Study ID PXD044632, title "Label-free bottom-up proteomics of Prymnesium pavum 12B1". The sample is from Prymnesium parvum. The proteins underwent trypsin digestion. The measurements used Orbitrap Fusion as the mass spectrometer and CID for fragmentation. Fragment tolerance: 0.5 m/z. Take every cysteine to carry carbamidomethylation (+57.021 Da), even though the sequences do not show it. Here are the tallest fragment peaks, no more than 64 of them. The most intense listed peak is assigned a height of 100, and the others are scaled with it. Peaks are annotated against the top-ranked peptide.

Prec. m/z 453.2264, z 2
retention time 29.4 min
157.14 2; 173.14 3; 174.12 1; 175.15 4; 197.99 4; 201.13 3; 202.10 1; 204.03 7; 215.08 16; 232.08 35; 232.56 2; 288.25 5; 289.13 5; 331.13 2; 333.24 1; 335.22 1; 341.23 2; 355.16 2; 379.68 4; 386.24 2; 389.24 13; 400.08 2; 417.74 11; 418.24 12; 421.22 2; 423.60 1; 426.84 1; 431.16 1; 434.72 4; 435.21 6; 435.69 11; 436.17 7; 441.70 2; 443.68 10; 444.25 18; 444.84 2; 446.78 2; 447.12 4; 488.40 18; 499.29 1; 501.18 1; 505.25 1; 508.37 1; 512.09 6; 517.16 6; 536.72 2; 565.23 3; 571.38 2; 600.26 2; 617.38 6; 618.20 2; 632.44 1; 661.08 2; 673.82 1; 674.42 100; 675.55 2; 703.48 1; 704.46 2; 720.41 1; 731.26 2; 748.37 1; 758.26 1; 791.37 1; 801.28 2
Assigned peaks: 175.15: y1 +R, 288.25: y2 +L, 389.24: y3 +T, 488.40: y4 +V, 617.38: y5 +E, 674.42: y6 +G, 417.74: y7^2+ +C, 232.08: b2 +AC, 289.13: b3 +G, 418.24: b4 +E, 517.16: b5 +V, 731.26: b7 +TL, 157.14: y1-H2O, 215.08: b2-NH3, 204.03: a2, 444.25: precursor-H2O^2+, 675.55: y6 isotope
Best candidate: ACGEVTLR
Confidence in the match: 99%
Calculated mass: 904.4437 Da
Error: -6.0 ppm
Cleavages seen: 7 of 7
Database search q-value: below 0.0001
From protein: Glutathione transferase (AB1Y20_009897, A0AB34K1Q1)
Protein positions: 22-29
Organism: Prymnesium parvum
Order not fixed by the main ion series: none